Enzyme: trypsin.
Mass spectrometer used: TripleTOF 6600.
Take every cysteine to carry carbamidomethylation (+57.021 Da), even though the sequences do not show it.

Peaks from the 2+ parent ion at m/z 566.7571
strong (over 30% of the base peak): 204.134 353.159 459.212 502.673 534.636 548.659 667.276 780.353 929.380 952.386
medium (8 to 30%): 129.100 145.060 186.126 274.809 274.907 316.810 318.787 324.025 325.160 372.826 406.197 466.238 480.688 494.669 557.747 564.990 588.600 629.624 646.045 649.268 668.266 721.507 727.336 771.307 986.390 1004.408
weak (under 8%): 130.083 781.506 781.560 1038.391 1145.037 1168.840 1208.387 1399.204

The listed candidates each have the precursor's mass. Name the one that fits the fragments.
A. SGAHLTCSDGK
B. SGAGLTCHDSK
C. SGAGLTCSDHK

A - SGAHLTCSDGK. Matches among the b and y ions: 10 for A, 3 for B and 3 for C.

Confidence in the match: confident
Peak identities:
204.134  y2
406.197  y4
667.276  y6
780.353  y7
459.212  y8²⁺
145.060  b2
353.159  b4
466.238  b5
929.380  b9
986.390  b10
649.268  y6-H2O
325.160  a4
557.747  p-H2O²⁺